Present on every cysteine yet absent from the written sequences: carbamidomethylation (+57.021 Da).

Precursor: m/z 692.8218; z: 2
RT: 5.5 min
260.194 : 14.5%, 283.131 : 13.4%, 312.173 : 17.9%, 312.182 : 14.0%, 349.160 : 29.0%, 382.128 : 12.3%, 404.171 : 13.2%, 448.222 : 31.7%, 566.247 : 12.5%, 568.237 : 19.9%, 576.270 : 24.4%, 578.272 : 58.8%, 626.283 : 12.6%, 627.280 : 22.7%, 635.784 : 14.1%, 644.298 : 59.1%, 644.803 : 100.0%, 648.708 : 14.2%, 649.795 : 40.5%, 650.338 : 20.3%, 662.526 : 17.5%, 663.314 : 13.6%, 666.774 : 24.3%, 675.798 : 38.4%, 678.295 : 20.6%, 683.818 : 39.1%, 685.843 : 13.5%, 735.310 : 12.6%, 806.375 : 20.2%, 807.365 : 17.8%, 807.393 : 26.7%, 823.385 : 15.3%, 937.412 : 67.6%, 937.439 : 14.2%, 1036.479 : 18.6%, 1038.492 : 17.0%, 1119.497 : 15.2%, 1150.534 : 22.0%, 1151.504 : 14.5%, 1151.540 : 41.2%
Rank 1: PHNVMIDHEHR
ID confidence: 99%
Mods: none; Chemical formula: C58H89N21O17S; Mass error: -12.7 ppm; Bond coverage: 7 of 10; Observed mass: 1383.629 Da
Annotated peaks: 312.182 [y2] | 349.160 [b3] | 448.222 [b4] | 578.272 [y4] | 635.784 [y10-NH3++] | 644.298 [y10++] | 683.818 [p-H2O++] | 806.375 [y6] | 807.393 [b7] | 937.439 [y7] | 1036.479 [y8] | 1150.534 [y9]

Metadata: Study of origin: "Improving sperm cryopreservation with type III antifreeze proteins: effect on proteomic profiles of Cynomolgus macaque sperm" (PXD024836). The study asks how antifreeze protein III (AFP III) protects cynomolgus macaque sperm during cryopreservation. Sperm proteomes of three groups were compared: fresh sperm, sperm frozen-thawed without AFP III, and sperm frozen-thawed with 0.1 µg/ml AFP III. Recorded for this sample: organism: Macaca fascicularis; material: sperm. Proteins were subjected to digestion with trypsin. Instrument: timsTOF Pro.